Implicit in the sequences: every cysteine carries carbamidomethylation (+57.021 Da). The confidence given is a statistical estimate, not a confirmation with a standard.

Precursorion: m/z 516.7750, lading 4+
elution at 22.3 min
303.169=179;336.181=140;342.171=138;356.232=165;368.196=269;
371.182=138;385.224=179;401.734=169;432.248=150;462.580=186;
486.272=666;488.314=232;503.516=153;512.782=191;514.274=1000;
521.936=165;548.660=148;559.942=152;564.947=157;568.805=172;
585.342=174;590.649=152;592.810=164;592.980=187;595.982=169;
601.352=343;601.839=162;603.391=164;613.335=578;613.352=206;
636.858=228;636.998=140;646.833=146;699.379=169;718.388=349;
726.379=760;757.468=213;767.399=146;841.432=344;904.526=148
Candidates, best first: {"VREEVNNLKHNNEDLLK": "90%"}
Modifications: none; Calculated monoisotopic mass: 2063.0760 Da; Precursor error: -2.5 ppm; Bond coverage: 5 of 16; Measured neutral mass: 2063.071 Da; Residues whose order the peaks leave open: V1-E3, L8-E13, D14-K17
Peak annotations:
488.314,y4+
726.379,y12++
385.224,b3+
514.274,b4+
613.335,b5+
841.432,b7+
767.399,y13-NH3++
368.196,b3-NH3+
486.272,a4+
585.342,a5+
356.232,internal NLK

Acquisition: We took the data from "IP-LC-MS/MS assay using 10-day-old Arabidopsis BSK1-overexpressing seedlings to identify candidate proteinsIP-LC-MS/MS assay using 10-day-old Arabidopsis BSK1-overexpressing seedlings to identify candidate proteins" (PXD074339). Organism of origin: Arabidopsis thaliana. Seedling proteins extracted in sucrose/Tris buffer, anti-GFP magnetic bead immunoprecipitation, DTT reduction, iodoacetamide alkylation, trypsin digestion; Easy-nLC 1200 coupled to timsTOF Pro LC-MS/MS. Sample details: material: seedlings; time: 10 days; extract: anti-GFP immunoprecipitation. Cleaved with trypsin. Note that the data were acquired on timsTOF Pro with CID fragmentation.